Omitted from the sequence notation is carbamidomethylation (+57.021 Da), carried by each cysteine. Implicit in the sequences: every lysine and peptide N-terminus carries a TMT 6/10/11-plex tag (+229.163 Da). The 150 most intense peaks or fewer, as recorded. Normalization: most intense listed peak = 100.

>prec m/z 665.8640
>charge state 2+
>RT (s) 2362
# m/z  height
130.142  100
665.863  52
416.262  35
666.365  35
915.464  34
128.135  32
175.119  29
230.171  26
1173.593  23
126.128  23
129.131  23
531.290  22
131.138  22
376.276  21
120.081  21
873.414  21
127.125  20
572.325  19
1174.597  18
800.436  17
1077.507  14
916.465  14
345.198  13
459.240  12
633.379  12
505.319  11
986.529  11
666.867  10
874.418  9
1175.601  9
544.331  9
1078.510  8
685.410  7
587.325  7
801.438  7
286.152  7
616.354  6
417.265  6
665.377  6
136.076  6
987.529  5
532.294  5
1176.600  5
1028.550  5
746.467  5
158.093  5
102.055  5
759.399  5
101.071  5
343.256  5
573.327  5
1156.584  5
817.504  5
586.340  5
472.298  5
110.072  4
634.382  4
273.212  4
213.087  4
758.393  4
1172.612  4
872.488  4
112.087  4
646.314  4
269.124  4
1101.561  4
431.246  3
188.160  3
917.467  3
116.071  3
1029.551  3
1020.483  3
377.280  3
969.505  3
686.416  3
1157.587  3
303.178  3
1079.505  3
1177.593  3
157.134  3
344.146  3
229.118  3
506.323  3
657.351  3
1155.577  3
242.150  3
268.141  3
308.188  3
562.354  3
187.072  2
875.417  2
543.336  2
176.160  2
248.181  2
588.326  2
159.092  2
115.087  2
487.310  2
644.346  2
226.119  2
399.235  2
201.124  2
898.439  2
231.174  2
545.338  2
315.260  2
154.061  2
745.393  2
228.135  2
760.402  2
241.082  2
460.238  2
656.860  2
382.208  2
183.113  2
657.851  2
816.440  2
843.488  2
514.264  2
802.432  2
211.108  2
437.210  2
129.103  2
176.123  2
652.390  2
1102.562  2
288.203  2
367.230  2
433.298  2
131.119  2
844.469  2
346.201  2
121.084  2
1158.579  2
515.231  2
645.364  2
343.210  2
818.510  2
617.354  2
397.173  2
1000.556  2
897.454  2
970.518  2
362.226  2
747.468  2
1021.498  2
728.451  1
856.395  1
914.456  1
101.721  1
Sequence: DNLLDDLQR
Confidence: very high, 99%
Modified residues: only the fixed ones
Calculated mass: 1329.7091 Da
Bonds covered: 8 of 8
Protein match: Desmin (DES, P17661)
Species: Homo sapiens
Residues whose order the peaks leave open: none
Peaks accounted for:
y1 175.119
y2 303.178
y3 416.262
y4 531.290
y5 646.314
y6 759.399
y7 872.488
y8 986.529
b1 345.198
b2 459.240
b3 572.325
b4 685.410
b5 800.436
b6 915.464
b7 1028.550
y1-17 158.093
y2-17 286.152
y3-17 399.235
y4-17 514.264
y8-17 969.505
b6-18 897.454
b6-17 898.439
a2 431.246
a3 544.331
a7 1000.556
p-18^2+ 656.860
p-17^2+ 657.351
p^2+ 665.863
internal LD-28 201.124
internal NL 228.135
internal LD 229.118
internal LQ 242.150
internal LDD 344.146
immonium Q 101.071
immonium R-17 112.087
cleaved tag 230.171
tag reporter 126.128
tag reporter 127.125
tag reporter 128.135
tag reporter 129.131
tag reporter 130.142
tag reporter 131.138
y1 M+1 176.123
cleaved tag M+1 231.174
b1 M+1 346.201
y3 M+1 417.265
y4 M+1 532.294
a3 M+1 545.338
b3 M+1 573.327
p-17^2+ M+1 657.851
p^2+ M+1 666.365
p^2+ M+2 666.867
b4 M+1 686.416
y6 M+1 760.402
b5 M+1 801.438
b6 M+1 916.465
b6 M+2 917.467
y8 M+1 987.529
b7 M+1 1029.551
Another precursor seems to contribute: IEDGNDFGVAIQEK/3 at m/z 665.03, with y1 376.276, b2 472.298, y2 505.319, b3 587.325, y3 633.379, b4 644.346, y4 746.467, b5 758.393, y5 817.504, b6 873.414, b7 1020.483, b8 1077.507

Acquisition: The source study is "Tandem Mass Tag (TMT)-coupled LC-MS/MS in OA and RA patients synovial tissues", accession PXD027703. Organism of origin: Homo sapiens. Experimental condition: run type: fraction series; material: synovial tissue; mixed groups: rheumatoid arthritis pools and osteoarthritis pools; extract: high pH reversed-phase peptide fraction. The digest was prepared with trypsin. MS/MS on Q Exactive, fragmentation by HCD.